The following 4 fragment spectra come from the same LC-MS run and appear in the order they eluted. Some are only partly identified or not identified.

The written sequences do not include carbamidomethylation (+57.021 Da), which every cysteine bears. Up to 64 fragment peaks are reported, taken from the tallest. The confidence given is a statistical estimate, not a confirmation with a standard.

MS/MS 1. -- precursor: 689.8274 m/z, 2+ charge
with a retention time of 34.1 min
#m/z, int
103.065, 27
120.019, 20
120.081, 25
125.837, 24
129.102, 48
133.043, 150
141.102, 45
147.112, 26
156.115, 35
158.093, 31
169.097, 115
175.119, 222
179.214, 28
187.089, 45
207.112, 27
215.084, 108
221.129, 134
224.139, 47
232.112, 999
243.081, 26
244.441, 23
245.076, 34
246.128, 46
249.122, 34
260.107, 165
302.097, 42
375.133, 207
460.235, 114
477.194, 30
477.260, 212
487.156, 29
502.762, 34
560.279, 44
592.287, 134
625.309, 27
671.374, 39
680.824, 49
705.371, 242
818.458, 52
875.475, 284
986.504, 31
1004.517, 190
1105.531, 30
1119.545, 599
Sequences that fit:
1) CVDEGLLDCK(+14.02)R | 90%
Fragment matches: a(1) at 133.043, y(1)-NH3 at 158.093, y(1) at 175.119, a(2) at 232.112, internal DE at 245.076, b(2) at 260.107, internal DEG at 302.097, b(3) at 375.133, y(3)-NH3 at 460.235, y(3) at 477.260, y(8)++ at 502.762, y(9)++ at 560.279, y(4) at 592.287, prec-H2O++ at 680.824, y(5) at 705.371, y(6) at 818.458, y(7) at 875.475, y(8)-H2O at 986.504, y(8) at 1004.517, y(9) at 1119.545

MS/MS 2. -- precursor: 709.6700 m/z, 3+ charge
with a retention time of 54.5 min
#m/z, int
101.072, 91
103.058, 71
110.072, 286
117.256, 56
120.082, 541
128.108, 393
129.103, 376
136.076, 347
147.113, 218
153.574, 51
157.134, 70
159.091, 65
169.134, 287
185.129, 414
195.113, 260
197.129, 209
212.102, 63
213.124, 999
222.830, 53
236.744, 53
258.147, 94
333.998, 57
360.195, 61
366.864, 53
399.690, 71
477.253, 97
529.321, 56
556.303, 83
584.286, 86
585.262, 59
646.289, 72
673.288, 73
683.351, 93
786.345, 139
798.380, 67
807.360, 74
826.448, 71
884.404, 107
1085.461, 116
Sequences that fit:
1) (+42.01)-LGFPVYSHVDYSNEAMQK | 40%
Fragment matches: Imm-Q at 101.072, Imm-H at 110.072, Imm-F at 120.082, a(1) at 128.108, y(1)-H2O at 129.103, Imm-Y at 136.076, y(1) at 147.113, internal PV-CO at 169.134, a(2) at 185.129, b(2)-H2O at 195.113, internal PV at 197.129, b(2) at 213.124, y(2)-NH3 at 258.147, b(3) at 360.195, y(4) at 477.253, internal PVYSH at 584.286, internal PVYSHV at 683.351, y(13)++ at 786.345, y(7) at 807.360, y(15)++ at 884.404, y(9) at 1085.461

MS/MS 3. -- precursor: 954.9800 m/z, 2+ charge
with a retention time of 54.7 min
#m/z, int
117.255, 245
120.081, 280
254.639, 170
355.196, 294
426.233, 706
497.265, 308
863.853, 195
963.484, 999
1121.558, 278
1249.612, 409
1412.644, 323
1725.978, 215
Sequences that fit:
1) (+42.01)-ALQAAYGASAPSMTSATLR | 40%
Fragment matches: b(3) at 355.196, b(4) at 426.233, b(5) at 497.265, y(9) at 963.484, y(11) at 1121.558, y(13) at 1249.612

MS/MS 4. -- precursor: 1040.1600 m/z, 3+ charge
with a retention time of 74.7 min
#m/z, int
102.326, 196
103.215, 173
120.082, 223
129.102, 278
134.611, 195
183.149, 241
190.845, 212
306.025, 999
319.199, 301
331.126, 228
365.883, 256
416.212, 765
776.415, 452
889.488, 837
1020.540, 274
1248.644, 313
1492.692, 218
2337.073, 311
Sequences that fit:
1) SGEGISEMWDKMKDFQDLMLASGELTAK isolated at M+1 | 60%
Fragment matches: Imm-F at 120.082, y(1)-H2O at 129.102, y(3) at 319.199, b(4) at 331.126, y(8) at 776.415, y(9) at 889.488, y(10) at 1020.540, y(12) at 1248.644

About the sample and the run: Sample from Homo sapiens. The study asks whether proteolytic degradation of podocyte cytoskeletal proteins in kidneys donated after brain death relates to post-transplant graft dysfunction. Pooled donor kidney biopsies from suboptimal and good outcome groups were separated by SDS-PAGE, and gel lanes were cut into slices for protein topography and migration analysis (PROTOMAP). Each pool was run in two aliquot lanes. Protease used: trypsin. Spectrometer: Q Exactive HF.